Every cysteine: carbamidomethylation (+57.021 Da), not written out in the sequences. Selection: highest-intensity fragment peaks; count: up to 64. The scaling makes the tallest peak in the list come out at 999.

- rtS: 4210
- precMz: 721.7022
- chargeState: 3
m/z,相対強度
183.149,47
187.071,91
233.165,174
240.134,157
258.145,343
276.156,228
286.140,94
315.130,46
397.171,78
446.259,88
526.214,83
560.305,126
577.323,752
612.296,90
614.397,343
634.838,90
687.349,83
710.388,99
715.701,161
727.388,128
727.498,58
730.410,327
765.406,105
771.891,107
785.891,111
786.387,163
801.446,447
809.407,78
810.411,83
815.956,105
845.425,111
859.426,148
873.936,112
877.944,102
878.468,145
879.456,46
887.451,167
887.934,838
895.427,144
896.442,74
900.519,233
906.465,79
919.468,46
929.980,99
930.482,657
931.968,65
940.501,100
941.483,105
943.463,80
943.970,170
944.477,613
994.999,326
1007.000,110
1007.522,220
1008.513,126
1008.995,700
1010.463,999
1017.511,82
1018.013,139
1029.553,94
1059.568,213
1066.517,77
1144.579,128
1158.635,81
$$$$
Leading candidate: LFERYGEN[Deamidated]GRLSFFGLEK 0.99
Modifications: deamidation on N8; Elemental formula: C100H147N25O29; Calculated mass: 2162.0797 Da; Cleavages seen: 10 of 17; Protein match: Zinc transporter ZIP10 (SLC39A10, Q9ULF5); Residues: 67-84; Observed mass: 2162.085 Da; Residues whose order the peaks leave open: L1-E3, Y5-E7, G9-R10, L11-F13
Ion assignments: 187.071 [internal GE], 233.165 [a2], 258.145 [y2-H2O], 276.156 [y2], 446.259 [y4], 577.323 [y10 2+], 612.296 [b10 2+], 634.838 [y11 2+], 715.701 [precursor-H2O 3+], 785.891 [b13 2+], 786.387 [b13 2+ iso1], 809.407 [y14 2+], 810.411 [y7-NH3], 859.426 [b14 2+], 887.451 [y15 2+], 887.934 [b15 2+], 895.427 [b7], 943.463 [y16-NH3 2+], 943.970 [y16-NH3 2+ iso1], 944.477 [b16 2+], 1008.995 [b17 2+], 1010.463 [b8]

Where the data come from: Sample origin: Homo sapiens. Recorded for this sample: strain: U2OS; treatment: untreated; time: 0 h; extract: His10-SUMO-2 conjugate purification (denaturing). enzyme=trypsin. The fragmentation method was HCD.